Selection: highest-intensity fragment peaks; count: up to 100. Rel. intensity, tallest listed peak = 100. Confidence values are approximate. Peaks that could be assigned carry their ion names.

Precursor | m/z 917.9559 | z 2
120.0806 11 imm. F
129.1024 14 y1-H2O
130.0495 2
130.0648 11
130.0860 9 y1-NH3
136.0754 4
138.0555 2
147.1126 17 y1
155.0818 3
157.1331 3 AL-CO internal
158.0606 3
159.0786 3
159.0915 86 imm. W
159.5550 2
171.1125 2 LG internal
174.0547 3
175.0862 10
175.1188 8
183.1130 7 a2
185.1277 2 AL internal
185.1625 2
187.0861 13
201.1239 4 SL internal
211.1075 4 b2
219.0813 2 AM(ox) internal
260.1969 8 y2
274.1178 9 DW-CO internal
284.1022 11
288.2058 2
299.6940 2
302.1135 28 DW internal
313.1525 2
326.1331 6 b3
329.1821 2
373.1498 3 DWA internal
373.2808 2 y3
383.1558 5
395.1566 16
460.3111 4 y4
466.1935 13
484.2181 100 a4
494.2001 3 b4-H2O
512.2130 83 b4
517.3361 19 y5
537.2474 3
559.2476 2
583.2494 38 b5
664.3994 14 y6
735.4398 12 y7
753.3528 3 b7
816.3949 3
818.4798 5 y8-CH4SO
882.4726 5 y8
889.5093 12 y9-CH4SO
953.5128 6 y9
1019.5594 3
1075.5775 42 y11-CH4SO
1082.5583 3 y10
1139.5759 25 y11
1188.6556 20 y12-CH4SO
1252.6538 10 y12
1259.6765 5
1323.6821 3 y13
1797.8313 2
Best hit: (pyro)-QVDWALGEAM(ox)AFGSLLK
ID confidence: 99%
Could also be: none
Elemental formula: C84H127N19O25S
Monoisotopic mass: 1833.8971 Da
Error: +0.1 ppm
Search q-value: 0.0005
Observed mass: 1833.897 Da

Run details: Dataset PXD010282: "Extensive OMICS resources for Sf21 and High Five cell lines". The study covers Spodoptera frugiperda and Trichoplusia ni. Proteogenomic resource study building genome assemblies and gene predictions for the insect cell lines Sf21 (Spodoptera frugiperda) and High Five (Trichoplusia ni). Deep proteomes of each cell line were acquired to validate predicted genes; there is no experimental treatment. Experimental condition: strain: Sf21; material: cells; extract: tryptic peptides, high pH reversed-phase prefractionated; method: MaxQuant Andromeda peak list, HCD FTMS. Proteins were digested with trypsin. Processing: isotope clusters collapsed and converted to charge 1; other peaks left as measured.